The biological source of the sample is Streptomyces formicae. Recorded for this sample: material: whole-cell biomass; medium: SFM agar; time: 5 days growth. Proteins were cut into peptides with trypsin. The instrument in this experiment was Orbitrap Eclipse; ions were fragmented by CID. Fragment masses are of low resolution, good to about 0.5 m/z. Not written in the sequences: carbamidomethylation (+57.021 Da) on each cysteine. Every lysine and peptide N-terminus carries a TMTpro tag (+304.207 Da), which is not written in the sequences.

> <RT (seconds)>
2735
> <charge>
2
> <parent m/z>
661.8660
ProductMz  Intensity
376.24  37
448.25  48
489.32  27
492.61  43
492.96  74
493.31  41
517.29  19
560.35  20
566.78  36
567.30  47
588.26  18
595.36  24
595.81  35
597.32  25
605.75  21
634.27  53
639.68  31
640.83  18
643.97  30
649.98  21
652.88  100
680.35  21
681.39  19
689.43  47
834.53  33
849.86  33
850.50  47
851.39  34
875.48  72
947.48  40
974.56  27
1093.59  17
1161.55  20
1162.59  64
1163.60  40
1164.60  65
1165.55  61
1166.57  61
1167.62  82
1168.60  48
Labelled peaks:
376.24  b1
448.25  y4
489.32  b2
560.35  b3
634.27  y6
652.88  prec-H2O++
689.43  b4
834.53  y8
875.48  b6
947.48  y9
974.56  b7
Candidates, best first:
1. ALAEGEVSSR	0.99
Modifications: only the fixed ones; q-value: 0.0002; Neutral mass: 1321.717 Da